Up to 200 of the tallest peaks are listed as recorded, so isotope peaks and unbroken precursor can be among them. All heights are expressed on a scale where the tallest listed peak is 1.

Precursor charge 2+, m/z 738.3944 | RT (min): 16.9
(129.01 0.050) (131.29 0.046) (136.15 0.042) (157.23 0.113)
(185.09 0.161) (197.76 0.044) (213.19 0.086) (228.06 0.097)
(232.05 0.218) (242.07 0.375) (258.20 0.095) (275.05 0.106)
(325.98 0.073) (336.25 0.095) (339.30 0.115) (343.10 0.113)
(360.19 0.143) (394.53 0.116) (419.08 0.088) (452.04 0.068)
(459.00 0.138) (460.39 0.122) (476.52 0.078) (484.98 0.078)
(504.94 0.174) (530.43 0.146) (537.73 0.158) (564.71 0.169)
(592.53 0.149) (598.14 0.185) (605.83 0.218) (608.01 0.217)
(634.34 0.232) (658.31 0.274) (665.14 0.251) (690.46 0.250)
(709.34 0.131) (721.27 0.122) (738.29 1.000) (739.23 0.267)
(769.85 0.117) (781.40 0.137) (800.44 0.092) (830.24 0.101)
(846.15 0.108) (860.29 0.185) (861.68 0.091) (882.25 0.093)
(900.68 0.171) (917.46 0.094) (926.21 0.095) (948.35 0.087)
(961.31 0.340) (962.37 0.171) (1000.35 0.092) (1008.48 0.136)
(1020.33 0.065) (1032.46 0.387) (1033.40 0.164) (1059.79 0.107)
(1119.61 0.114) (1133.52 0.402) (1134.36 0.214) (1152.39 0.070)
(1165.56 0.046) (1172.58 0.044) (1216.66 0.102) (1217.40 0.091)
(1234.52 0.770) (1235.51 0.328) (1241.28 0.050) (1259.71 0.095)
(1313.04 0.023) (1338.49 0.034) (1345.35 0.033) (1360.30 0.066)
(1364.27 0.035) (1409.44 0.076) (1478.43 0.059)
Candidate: IQTTATTTQAVQGR [near certain]
Modified residues: none; Elemental formula: C60H106N20O23; Calculated monoisotopic mass: 1474.7740 Da; Precursor mass error: +0.2 ppm; Intensity explained: 35%; Bond coverage: 8 of 13
Matched peaks: 232.05 y2 | 360.19 y3 | 658.31 y6 | 860.29 y8 | 961.31 y9 | 1032.46 y10 | 1133.52 y11 | 1234.52 y12 | 242.07 b2 | 343.10 b3 | 1000.35 b10-NH3 | 962.37 y9 iso1 | 1033.40 y10 iso1 | 1134.36 y11 iso1 | 1235.51 y12 iso1

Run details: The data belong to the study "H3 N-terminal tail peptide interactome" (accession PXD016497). Source species: Xenopus laevis. Conditions of this sample: material: egg extract; extract: biotinylated H3.3 N-terminal tail peptide pull-down, streptavidin beads. Protease used: trypsin. Precursors were fragmented using HCD; instrument: Orbitrap Fusion. MS2 resolution: low (0.5 m/z tolerance).